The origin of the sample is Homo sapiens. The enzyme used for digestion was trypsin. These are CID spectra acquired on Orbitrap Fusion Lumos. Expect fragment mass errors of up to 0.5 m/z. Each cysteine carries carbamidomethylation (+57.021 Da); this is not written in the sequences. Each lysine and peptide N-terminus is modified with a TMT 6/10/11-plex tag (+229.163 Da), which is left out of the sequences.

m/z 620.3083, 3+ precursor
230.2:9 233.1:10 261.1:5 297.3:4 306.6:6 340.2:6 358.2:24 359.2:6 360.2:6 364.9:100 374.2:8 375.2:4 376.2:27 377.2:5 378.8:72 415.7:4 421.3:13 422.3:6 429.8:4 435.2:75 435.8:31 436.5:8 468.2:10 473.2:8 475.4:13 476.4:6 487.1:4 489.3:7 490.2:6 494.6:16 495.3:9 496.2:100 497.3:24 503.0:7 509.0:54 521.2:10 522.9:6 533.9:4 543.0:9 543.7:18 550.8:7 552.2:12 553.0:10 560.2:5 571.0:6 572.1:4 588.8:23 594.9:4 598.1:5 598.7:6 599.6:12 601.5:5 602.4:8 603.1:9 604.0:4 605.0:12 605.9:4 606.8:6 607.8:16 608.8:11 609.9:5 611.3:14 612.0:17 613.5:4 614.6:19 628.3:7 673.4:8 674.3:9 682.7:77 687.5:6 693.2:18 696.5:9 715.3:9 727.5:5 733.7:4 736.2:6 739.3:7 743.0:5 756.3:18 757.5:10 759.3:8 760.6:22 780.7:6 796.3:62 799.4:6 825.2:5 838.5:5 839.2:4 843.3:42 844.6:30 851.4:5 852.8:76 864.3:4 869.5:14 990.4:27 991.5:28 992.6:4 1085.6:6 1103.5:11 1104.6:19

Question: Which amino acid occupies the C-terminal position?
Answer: H, histidine.

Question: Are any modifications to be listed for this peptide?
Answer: No modification to report.

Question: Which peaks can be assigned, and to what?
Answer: 340.2 is y3; 468.2 is y4; 628.3 is y5; 843.3 is y7; 990.4 is y8; 682.7 is y11++; 496.2 is b2; 869.5 is b5; 435.2 is b5++; 509.0 is b6++; 696.5 is b9++; 760.6 is b10++; 796.3 is b11++; 852.8 is b12++; 673.4 is y11-H2O++; 851.4 is b5-H2O; 378.8 is y6++ or b4++; 552.2 is y9++ or b7++; 756.3 is y6 or b4; 1103.5 is y9 or b7; 497.3 is b2 iso1

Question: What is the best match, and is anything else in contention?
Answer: EHPYLFSQCQAIH
Confidence in the match: 99%
Runners-up: n/a

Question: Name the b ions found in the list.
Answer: b2, b5, b6, b9, b10, b11 and b12.

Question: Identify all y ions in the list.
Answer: y3, y4, y5, y7, y8 and y11.